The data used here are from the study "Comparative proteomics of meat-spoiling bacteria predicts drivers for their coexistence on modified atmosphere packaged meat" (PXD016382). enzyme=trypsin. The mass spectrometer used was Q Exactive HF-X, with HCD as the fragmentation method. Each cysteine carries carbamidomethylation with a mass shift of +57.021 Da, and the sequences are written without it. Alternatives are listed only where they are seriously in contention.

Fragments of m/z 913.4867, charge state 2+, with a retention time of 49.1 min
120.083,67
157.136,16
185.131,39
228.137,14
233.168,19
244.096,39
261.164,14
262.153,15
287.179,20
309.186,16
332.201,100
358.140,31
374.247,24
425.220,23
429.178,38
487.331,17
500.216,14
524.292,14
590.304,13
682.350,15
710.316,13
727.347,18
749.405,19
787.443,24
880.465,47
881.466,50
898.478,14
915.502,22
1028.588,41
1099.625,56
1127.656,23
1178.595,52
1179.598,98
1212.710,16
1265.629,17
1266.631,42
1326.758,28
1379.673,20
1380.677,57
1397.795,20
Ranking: {"DQNAANLALQNGEINLK": 0.99}
Modified residues: none; Neutral mass: 1824.959 Da; Order taken from the database: D1-Q2, N11-E13, N15-K17
Ion assignments: b2 = 244.10, b3 = 358.14, y3 = 374.25, b4 = 429.18, y4 = 487.33, b5 = 500.22, b7-NH3 = 710.32, b7 = 727.35, y7 = 787.44, y8-NH3 = 898.48, y8 = 915.50, y9 = 1028.59, y10 = 1099.63, y11 = 1212.71, y12 = 1326.76, y13 = 1397.80
Likely also present: ALFINSPSNPTGTVYSR (2+), giving b2 = 185.13, y2 = 262.15, b3 = 332.20, y3 = 425.22, y4 = 524.29, y8 = 880.47, y11 = 1178.60, y12 = 1265.63, y13 = 1379.67